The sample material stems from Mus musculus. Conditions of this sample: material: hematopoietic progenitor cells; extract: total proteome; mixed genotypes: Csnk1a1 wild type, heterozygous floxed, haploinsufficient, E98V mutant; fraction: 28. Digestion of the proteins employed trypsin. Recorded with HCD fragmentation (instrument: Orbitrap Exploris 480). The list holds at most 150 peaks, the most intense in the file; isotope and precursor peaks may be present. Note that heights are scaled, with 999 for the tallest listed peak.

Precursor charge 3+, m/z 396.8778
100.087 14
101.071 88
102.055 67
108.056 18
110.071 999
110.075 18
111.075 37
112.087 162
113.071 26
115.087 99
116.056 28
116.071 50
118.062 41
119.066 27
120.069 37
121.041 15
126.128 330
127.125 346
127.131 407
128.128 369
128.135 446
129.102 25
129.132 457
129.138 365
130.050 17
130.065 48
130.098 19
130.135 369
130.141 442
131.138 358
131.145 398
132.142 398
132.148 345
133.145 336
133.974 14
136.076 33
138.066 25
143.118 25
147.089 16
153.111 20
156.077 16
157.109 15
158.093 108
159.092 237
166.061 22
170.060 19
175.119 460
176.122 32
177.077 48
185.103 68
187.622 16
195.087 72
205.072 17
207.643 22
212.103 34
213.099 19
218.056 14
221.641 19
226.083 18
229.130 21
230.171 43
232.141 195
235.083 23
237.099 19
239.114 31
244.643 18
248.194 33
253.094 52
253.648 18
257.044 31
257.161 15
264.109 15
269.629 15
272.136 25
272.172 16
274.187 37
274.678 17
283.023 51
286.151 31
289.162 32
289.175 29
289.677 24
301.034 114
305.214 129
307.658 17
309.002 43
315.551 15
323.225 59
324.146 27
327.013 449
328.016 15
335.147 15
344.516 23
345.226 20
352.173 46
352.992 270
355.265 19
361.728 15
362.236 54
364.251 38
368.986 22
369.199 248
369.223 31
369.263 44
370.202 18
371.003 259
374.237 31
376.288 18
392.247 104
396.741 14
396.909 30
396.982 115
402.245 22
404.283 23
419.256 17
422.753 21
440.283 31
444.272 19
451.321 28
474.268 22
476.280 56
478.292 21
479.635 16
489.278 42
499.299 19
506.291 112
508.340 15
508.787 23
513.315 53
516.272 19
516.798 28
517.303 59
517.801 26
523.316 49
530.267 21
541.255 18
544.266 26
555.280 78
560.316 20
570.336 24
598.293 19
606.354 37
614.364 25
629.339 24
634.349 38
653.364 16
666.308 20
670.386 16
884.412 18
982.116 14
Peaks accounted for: {"175.119": "y1", "232.141": "y2", "369.199": "y3", "185.103": "y3++", "555.280": "y4", "392.247": "b1", "506.291": "b2", "634.349": "b3", "157.109": "y1-H2O", "158.093": "y1-NH3", "352.173": "y3-NH3", "269.629": "y4-NH3++", "666.308": "y5-NH3", "364.251": "a1", "478.292": "a2", "606.354": "a3", "195.087": "int(HG)", "324.146": "int(WH)", "101.071": "immonium Q", "110.071": "immonium H", "112.087": "immonium R-NH3", "159.092": "immonium W", "305.214": "cleaved tag", "126.128": "tag reporter", "127.125": "tag reporter", "127.131": "tag reporter", "128.128": "tag reporter", "128.135": "tag reporter", "129.132": "tag reporter", "129.138": "tag reporter", "130.135": "tag reporter", "130.141": "tag reporter", "131.138": "tag reporter", "131.145": "tag reporter", "132.142": "tag reporter", "132.148": "tag reporter", "133.145": "tag reporter", "111.075": "immonium H M+1", "176.122": "y1 M+1", "370.202": "y3 M+1"}
Peptide call: [TMTpro]-SNQWHGR
Estimated confidence: firm, 98%
Calculated monoisotopic mass: 1187.6120 Da
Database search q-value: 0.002
From protein: RNA guanine-N7 methyltransferase activating subunit (Ramac, Q9CQY2)
Residues: 79-85
Taxon: Mus musculus
Neutral mass: 1187.612 Da